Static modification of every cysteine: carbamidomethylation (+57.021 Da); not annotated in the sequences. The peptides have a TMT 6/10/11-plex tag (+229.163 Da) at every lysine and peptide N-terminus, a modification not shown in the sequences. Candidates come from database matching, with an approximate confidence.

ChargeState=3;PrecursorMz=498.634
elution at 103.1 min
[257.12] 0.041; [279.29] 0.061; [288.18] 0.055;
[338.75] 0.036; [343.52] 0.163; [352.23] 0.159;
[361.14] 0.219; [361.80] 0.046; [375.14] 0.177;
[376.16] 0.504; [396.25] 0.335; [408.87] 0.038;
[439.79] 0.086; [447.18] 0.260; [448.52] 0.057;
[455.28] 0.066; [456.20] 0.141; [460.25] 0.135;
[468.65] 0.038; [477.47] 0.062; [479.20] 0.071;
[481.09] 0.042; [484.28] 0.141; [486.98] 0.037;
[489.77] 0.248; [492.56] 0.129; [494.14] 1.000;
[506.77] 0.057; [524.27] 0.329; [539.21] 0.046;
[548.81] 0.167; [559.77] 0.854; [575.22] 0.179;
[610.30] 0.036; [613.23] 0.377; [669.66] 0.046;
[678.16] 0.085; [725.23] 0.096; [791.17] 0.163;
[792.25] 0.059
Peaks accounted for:
| m/z | ion |
|---|---|
| 288.18 | y3^2 |
| 352.23 | y4^2 |
| 376.16 | y1 |
| 396.25 | b5^2 |
| 408.87 | y5^2 |
| 447.18 | y2 |
| 456.20 | b2-18 |
| 460.25 | b6^2 |
| 492.56 | precursor-18^3 |
| 524.27 | b7^2 |
| 559.77 | b8^2 or y8^2 |
| 575.22 | y3 |
| 678.16 | b4 |
Hits: {"FPFGIQQAK": "99%"}
Modifications: only the fixed ones | Chemical formula: C66[13C]8H114N14[15N]2O16 | Intensity explained: 47% | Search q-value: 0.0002 | Protein: AT-rich interactive domain-containing protein 1B (Arid1b, E9Q4N7) | Protein's organism: Mus musculus | Order not shown by the fragments: F1-G4

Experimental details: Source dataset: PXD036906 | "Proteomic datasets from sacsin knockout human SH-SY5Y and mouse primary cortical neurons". The sample is from Mus musculus. Digestion of the proteins employed trypsin. Fragmented by CID. Expect fragment mass errors of up to 0.5 m/z.